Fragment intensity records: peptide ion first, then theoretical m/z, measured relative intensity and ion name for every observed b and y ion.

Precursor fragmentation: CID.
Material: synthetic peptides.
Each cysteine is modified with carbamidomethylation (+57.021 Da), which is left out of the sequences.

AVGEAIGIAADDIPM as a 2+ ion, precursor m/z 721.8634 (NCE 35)
228.134: 1 b3
247.111: 44 y2
357.177: 2 b4
360.195: 3 y3
428.214: 2 b5
475.222: 24 y4
541.298: 11 b6
590.249: 21 y5
598.320: 4 b7
661.286: 8 y6
711.404: 30 b8
732.323: 11 y7
782.441: 4 b9
845.407: 2 y8
853.478: 6 b10
902.429: 11 y9
968.505: 2 b11
1015.513: 3 y10
1083.532: 3 b12
1086.550: 3 y11
1196.616: 100 b13
1215.593: 1 y12
1293.668: 1 b14

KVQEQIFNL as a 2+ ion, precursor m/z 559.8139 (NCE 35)
228.171: 6 b2
243.140: 1 b4²⁺
246.145: 33 y2
307.169: 1 b5²⁺
356.229: 16 b3
363.711: 2 b6²⁺
393.213: 48 y3
437.245: 14 b7²⁺
485.272: 39 b4
494.267: 70 b8²⁺
506.297: 19 y4
613.330: 25 b5
634.356: 8 y5
726.414: 100 b6
763.398: 12 y6
873.483: 80 b7
891.457: 3 y7
987.526: 18 b8
990.525: 1 y8

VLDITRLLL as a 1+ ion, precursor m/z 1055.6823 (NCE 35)
328.187: 2 b3
441.271: 2 b4
514.371: 2 y4
542.318: 1 b5
615.419: 9 y5
698.420: 17 b6
728.503: 100 y6
811.504: 8 b7
843.530: 7 y7
924.588: 22 b8
956.614: 1 y8

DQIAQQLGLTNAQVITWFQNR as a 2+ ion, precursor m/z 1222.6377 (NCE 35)
357.177: 1 b3
417.220: 5 y3
428.214: 1 b4
556.273: 2 b5
564.289: 32 y4
684.331: 4 b6
739.381: 1 y12²⁺
750.368: 31 y5
795.923: 1 y13²⁺
797.415: 14 b7
824.434: 1 y14²⁺
851.416: 100 y6
854.437: 5 b8
945.005: 2 y16²⁺
964.500: 55 y7
967.521: 16 b9
1009.034: 3 y17²⁺
1044.553: 9 y18²⁺
1063.568: 27 y8
1068.568: 11 b10
1101.095: 3 y19²⁺
1165.124: 6 y20²⁺
1182.611: 5 b11
1191.627: 26 y9
1253.648: 11 b12
1262.664: 16 y10
1376.707: 25 y11
1381.707: 9 b13
1477.755: 39 y12
1480.775: 26 b14
1590.839: 8 y13
1593.859: 31 b15
1647.860: 41 y14
1694.907: 10 b16
1760.944: 12 y15
1880.986: 14 b17
1889.003: 6 y16

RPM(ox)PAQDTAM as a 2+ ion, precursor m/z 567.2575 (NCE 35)
221.095: 9 y2
254.161: 7 b2
285.147: 3 b5²⁺
322.143: 10 y3
349.176: 1 b6²⁺
401.197: 8 b3
406.690: 1 b7²⁺
437.170: 5 y4
457.213: 42 b8²⁺
492.732: 100 b9²⁺
498.249: 1 b4
565.229: 1 y5
636.266: 1 y6
697.345: 11 b6
733.319: 6 y7
812.372: 12 b7
880.354: 6 y8
913.420: 20 b8
977.407: 1 y9
984.457: 24 b9

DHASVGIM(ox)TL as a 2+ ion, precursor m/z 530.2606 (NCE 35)
233.150: 31 y2
253.093: 14 b2
284.130: 1 b6²⁺
324.130: 3 b3
380.185: 32 y3
411.162: 9 b4
414.189: 15 b8²⁺
464.713: 100 b9²⁺
493.269: 3 y4
510.231: 12 b5
550.291: 10 y5
567.252: 4 b6
649.359: 7 y6
680.336: 55 b7
736.391: 1 y7
807.428: 1 y8
827.372: 60 b8
928.419: 31 b9
944.487: 1 y9

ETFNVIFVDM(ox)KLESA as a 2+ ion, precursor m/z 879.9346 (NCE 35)
306.130: 1 y3
378.166: 1 b3
405.189: 1 y7²⁺
419.214: 1 y4
492.209: 1 b4
528.258: 1 y9²⁺
547.309: 2 y5
591.277: 7 b5
634.334: 2 y11²⁺
670.831: 13 b11²⁺
691.355: 1 y12²⁺
694.344: 3 y6
704.361: 18 b6
727.373: 25 b12²⁺
791.895: 100 b13²⁺
809.371: 14 y7
815.413: 3 y14²⁺
835.411: 40 b14²⁺
851.430: 6 b7
908.439: 4 y8
950.498: 12 b8
1055.508: 16 y9
1065.525: 3 b9
1168.592: 8 y10
1212.561: 2 b10
1267.660: 1 y11
1340.656: 3 b11
1381.703: 1 y12
1453.740: 12 b12
1528.772: 1 y13
1582.782: 3 b13

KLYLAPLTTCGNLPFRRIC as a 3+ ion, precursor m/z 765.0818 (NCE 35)
242.186: 2 b2
292.133: 2 y2
295.189: 1 b5²⁺
376.205: 1 y5²⁺
400.257: 1 b7²⁺
405.250: 2 b3
448.234: 1 y3
450.781: 1 b8²⁺
481.274: 1 y7²⁺
501.305: 2 b9²⁺
518.334: 3 b4
538.295: 1 y8²⁺
581.320: 1 b10²⁺
589.371: 11 b5
604.335: 1 y4
646.821: 1 y10²⁺
666.853: 3 b12²⁺
686.424: 3 b6
697.345: 5 y11²⁺
723.395: 3 b13²⁺
799.508: 2 b7
804.411: 2 y13²⁺
845.455: 2 b15²⁺
848.456: 1 y6
852.937: 100 y14²⁺
888.456: 47 y15²⁺
900.555: 2 b8
923.506: 2 b16²⁺
944.998: 36 y16²⁺
961.540: 2 y7
1001.556: 2 b17²⁺
1001.603: 2 b9
1026.530: 81 y17²⁺
1075.583: 1 y8
1083.072: 48 y18²⁺
1132.604: 1 y9
1161.634: 1 b10
1218.655: 1 b11
1292.635: 1 y10
1332.698: 1 b12
1393.683: 1 y11
1445.782: 1 b13

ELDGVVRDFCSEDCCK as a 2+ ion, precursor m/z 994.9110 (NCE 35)
307.143: 3 y2
358.161: 1 b3
415.182: 8 b4
442.727: 1 b8²⁺
467.174: 14 y3
514.251: 2 b5
553.191: 1 y8²⁺
582.201: 11 y4
596.277: 1 b10²⁺
613.319: 1 b6
704.314: 1 b12²⁺
711.244: 4 y5
738.289: 2 y11²⁺
769.420: 3 b7
787.823: 2 y12²⁺
798.276: 11 y6
816.334: 100 y13²⁺
873.848: 3 y14²⁺
884.447: 16 b8
921.858: 2 b15²⁺
930.390: 25 y15²⁺
958.306: 13 y7
1031.516: 4 b9
1105.375: 12 y8
1191.546: 2 b10
1220.402: 6 y9
1278.578: 3 b11
1376.503: 5 y10
1407.621: 12 b12
1475.571: 1 y11
1522.648: 20 b13
1574.640: 1 y12
1682.678: 3 b14
1746.688: 1 y14
1842.709: 3 b15

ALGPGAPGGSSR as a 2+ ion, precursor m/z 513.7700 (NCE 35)
175.119: 1 y1
185.128: 2 b2
242.150: 2 b3
262.151: 1 y2
280.643: 1 y6²⁺
316.162: 1 y7²⁺
339.203: 1 b4
344.672: 1 y8²⁺
349.183: 1 y3
393.199: 48 y9²⁺
396.224: 3 b5
406.204: 1 y4
421.709: 100 y10²⁺
463.226: 1 y5
467.261: 41 b6
478.251: 3 y11²⁺
560.279: 67 y6
564.314: 1 b7
621.336: 1 b8
631.316: 4 y7
678.357: 1 b9
688.337: 2 y8
765.389: 1 b10
785.390: 6 y9
842.411: 10 y10
852.421: 1 b11

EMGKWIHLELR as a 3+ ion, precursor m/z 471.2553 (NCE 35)
175.119: 3 y1
209.126: 1 y3²⁺
261.090: 3 b2
265.668: 3 y4²⁺
288.203: 40 y2
318.112: 1 b3
334.198: 39 y5²⁺
373.189: 1 b6²⁺
390.740: 9 y6²⁺
417.246: 26 y3
441.718: 11 b7²⁺
446.207: 2 b4
483.780: 53 y7²⁺
498.260: 3 b8²⁺
530.330: 67 y4
547.827: 5 y8²⁺
562.781: 11 b9²⁺
576.338: 100 y9²⁺
619.324: 2 b10²⁺
632.286: 1 b5
641.858: 8 y10²⁺
667.389: 17 y5
745.370: 2 b6
780.473: 2 y6
882.429: 1 b7
966.552: 1 y7
995.513: 1 b8

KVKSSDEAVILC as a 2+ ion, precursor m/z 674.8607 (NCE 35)
228.171: 3 b2
292.133: 48 y2
323.182: 1 b6²⁺
356.266: 4 b3
405.217: 14 y3
423.222: 2 b8²⁺
443.298: 2 b4
472.756: 9 b9²⁺
504.285: 4 y4
529.298: 40 b10²⁺
561.279: 2 y10²⁺
575.322: 4 y5
585.840: 41 b11²⁺
610.813: 2 y11²⁺
645.357: 16 b6
704.365: 14 y6
774.399: 11 b7
819.392: 2 y7
845.436: 15 b8
906.424: 1 y8
944.505: 70 b9
993.456: 2 y9
1057.589: 100 b10
1121.551: 4 y10
1170.673: 46 b11
1220.619: 3 y11

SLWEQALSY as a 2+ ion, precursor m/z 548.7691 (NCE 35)
182.081: 59 y1
201.123: 9 b2
269.113: 76 y2
382.197: 15 y3
387.203: 8 b3
453.234: 31 y4
516.245: 20 b4
581.293: 20 y5
644.304: 35 b5
710.336: 11 y6
715.341: 23 b6
828.425: 100 b7
896.415: 9 y7
915.457: 66 b8

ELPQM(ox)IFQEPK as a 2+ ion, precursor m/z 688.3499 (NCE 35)
243.134: 1 b2
244.166: 2 y2
340.187: 1 b3
373.208: 3 y3
468.245: 1 b4
501.267: 3 y4
518.760: 1 y8²⁺
567.287: 100 y9²⁺
615.281: 1 b5
623.829: 1 y10²⁺
648.335: 9 y5
728.365: 1 b6
761.419: 3 y6
875.433: 1 b7
908.455: 2 y7
1003.492: 1 b8
1036.513: 1 y8
1132.534: 1 b9
1133.566: 3 y9
1229.587: 1 b10
1246.650: 1 y10